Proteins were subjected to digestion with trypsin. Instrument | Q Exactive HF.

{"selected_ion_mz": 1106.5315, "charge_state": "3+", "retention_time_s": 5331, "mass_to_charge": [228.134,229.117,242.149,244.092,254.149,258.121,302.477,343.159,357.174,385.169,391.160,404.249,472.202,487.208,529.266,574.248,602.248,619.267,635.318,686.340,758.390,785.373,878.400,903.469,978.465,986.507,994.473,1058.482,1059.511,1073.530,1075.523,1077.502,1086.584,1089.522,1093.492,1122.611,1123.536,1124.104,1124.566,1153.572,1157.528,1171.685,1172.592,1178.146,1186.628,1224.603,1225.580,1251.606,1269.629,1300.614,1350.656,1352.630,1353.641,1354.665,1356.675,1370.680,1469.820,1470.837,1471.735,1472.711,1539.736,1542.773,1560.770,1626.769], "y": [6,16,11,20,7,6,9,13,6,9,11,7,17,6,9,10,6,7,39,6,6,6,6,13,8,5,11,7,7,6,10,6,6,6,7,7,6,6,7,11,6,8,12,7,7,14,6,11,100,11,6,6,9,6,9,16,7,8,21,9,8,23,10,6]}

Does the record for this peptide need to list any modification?
Negative.

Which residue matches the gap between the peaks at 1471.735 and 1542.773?
The observed gap, 71.038, agrees with the residue mass of alanine (A), 71.037.

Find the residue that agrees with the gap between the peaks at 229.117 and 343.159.
That is a gap of 114.042, so it matches asparagine (N) (residue mass 114.043).

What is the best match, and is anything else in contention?
DLNEFVSWLEEADNIATTPPGDEEQLKEK (99%)

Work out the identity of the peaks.
1269.629 [y11], 635.318 [y11^2+], 1542.773 [y14], 1471.735 [y13], 244.092 [int NE], 472.202 [b4], 229.117 [b2], 1370.680 [y12], 343.159 [b3], 903.469 [y7], 1172.592 [y10], 242.149 [int QL], 1251.606 [y11-H2O], 391.160 [int NEF], 1300.614 [y23^2+], 1075.523 [y9], 529.266 [y9-H2O^2+], 1353.641 [y12-NH3], 978.465 [y18^2+], 1058.482 [y9-NH3], 619.267 [b5], 404.249 [y3], 228.134 [int LN], 602.248 [b5-NH3], 357.174 [int LNE]

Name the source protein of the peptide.
Dystrophin (Dmd, P11530), residues 2220 to 2248.

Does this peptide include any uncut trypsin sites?
1, namely after K27.

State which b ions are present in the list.
b2, b3, b4 and b5.

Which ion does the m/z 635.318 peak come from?
m/z 635.318, ion y11^2+, the last 11 residues (PPGDEEQLKEK), charge 2+.